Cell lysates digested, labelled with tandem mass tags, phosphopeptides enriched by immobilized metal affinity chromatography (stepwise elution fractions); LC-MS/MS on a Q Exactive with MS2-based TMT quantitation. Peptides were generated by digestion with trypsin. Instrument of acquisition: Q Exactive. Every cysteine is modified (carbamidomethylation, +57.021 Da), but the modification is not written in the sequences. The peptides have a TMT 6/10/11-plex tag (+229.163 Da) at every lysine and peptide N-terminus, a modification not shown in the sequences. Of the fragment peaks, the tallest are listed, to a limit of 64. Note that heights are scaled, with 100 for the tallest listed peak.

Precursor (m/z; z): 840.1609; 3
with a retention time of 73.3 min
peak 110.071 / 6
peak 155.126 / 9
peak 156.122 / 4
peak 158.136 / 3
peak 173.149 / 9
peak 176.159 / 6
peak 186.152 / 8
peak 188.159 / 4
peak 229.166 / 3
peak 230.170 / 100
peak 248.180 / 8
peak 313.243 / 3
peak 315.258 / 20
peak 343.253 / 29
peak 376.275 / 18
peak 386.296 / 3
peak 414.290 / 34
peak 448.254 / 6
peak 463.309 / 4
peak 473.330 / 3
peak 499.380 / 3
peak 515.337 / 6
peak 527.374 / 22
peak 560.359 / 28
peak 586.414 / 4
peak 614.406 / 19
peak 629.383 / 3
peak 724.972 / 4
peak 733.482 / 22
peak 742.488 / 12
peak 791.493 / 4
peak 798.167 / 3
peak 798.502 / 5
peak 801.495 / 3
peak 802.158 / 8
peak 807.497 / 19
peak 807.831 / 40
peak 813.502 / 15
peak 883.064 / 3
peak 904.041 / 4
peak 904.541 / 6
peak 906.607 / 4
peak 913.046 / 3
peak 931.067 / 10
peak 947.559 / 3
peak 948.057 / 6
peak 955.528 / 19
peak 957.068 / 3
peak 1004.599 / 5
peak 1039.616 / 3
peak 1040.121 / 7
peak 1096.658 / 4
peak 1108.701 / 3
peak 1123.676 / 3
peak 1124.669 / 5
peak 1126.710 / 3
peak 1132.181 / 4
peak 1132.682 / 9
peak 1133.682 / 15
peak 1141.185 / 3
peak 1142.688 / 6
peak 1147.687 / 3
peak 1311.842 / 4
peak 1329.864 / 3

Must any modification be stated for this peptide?
Yes, namely phosphorylation on S13.

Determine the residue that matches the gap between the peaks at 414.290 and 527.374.
The observed gap, 113.084, agrees with the residue mass of leucine or isoleucine (L/I), 113.084.

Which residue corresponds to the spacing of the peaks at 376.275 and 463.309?
The gap equals 87.034 and corresponds to serine (S), which has a residue mass of 87.032.

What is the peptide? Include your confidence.
LALSPEDKPIRLS(ph)PSK - confident, 99%

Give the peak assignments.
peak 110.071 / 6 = unassigned
peak 155.126 / 9 = unassigned
peak 156.122 / 4 = unassigned
peak 158.136 / 3 = unassigned
peak 173.149 / 9 = unassigned
peak 176.159 / 6 = unassigned
peak 186.152 / 8 = unassigned
peak 188.159 / 4 = unassigned
peak 229.166 / 3 = unassigned
peak 230.170 / 100 = intact tag
peak 248.180 / 8 = unassigned
peak 313.243 / 3 = unassigned
peak 315.258 / 20 = a1
peak 343.253 / 29 = b1
peak 376.275 / 18 = y1
peak 386.296 / 3 = a2
peak 414.290 / 34 = b2
peak 448.254 / 6 = unassigned
peak 463.309 / 4 = y2
peak 473.330 / 3 = unassigned
peak 499.380 / 3 = a3
peak 515.337 / 6 = unassigned
peak 527.374 / 22 = b3
peak 560.359 / 28 = y3
peak 586.414 / 4 = a4
peak 614.406 / 19 = b4
peak 629.383 / 3 = y4-H3PO4
peak 724.972 / 4 = unassigned
peak 733.482 / 22 = y9-H3PO4^2+
peak 742.488 / 12 = unassigned
peak 791.493 / 4 = unassigned
peak 798.167 / 3 = unassigned
peak 798.502 / 5 = unassigned
peak 801.495 / 3 = unassigned
peak 802.158 / 8 = unassigned
peak 807.497 / 19 = parent-H3PO4^3+
peak 807.831 / 40 = parent-H3PO4^3+ isotope
peak 813.502 / 15 = unassigned
peak 883.064 / 3 = unassigned
peak 904.041 / 4 = y12-H3PO4^2+
peak 904.541 / 6 = y12-H3PO4^2+ isotope
peak 906.607 / 4 = unassigned
peak 913.046 / 3 = unassigned
peak 931.067 / 10 = b13-H3PO4^2+
peak 947.559 / 3 = y13-H3PO4^2+
peak 948.057 / 6 = y13-H3PO4^2+ isotope
peak 955.528 / 19 = b7
peak 957.068 / 3 = unassigned
peak 1004.599 / 5 = unassigned
peak 1039.616 / 3 = y15-H3PO4^2+
peak 1040.121 / 7 = y15-H3PO4^2+ isotope
peak 1096.658 / 4 = unassigned
peak 1108.701 / 3 = y8-H3PO4
peak 1123.676 / 3 = unassigned
peak 1124.669 / 5 = unassigned
peak 1126.710 / 3 = unassigned
peak 1132.181 / 4 = unassigned
peak 1132.682 / 9 = unassigned
peak 1133.682 / 15 = unassigned
peak 1141.185 / 3 = unassigned
peak 1142.688 / 6 = unassigned
peak 1147.687 / 3 = unassigned
peak 1311.842 / 4 = unassigned
peak 1329.864 / 3 = unassigned

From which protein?
Trinucleotide repeat-containing gene 18 protein (TNRC18, O15417), residues 1124 to 1139.